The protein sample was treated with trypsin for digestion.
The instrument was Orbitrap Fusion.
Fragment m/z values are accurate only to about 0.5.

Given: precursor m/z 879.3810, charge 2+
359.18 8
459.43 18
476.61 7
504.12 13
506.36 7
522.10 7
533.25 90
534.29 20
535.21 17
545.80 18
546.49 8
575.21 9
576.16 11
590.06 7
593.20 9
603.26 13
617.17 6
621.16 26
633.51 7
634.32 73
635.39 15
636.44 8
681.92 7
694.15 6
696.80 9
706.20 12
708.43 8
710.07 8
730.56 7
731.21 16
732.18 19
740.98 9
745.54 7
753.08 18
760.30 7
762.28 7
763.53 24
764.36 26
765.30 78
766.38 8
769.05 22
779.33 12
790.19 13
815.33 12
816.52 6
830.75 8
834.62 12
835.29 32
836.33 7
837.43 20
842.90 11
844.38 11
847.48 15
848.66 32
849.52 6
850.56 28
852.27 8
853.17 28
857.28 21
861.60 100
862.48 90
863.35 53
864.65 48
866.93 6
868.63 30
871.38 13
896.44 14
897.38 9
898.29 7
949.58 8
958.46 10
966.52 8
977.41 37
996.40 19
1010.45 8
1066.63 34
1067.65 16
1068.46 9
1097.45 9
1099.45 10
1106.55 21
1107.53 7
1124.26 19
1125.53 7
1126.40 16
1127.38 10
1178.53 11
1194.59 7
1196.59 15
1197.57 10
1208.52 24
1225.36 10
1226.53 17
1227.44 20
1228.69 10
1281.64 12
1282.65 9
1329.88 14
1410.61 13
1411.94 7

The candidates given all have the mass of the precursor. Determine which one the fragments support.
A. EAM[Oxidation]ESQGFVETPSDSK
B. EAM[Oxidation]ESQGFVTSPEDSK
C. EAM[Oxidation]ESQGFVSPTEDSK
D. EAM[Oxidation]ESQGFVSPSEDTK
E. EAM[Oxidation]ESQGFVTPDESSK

EAM[Oxidation]ESQGFVETPSDSK, listed as A.

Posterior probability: 99%
Peak annotations: 533.25 y5, 634.32 y6, 763.53 y7, 862.48 y8, 1066.63 y10, 1194.59 y11, 1281.64 y12, 1410.61 y13, 779.33 y14²⁺, 896.44 b8, 1225.36 b11, 617.17 y6-NH3, 731.21 b7-H2O, 732.18 b7-NH3, 977.41 b9-H2O, 1106.55 b10-H2O, 1208.52 b11-NH3, 534.29 y5 isotope, 635.39 y6 isotope, 863.35 y8 isotope, 897.38 b8 isotope, 1067.65 y10 isotope, 1282.65 y12 isotope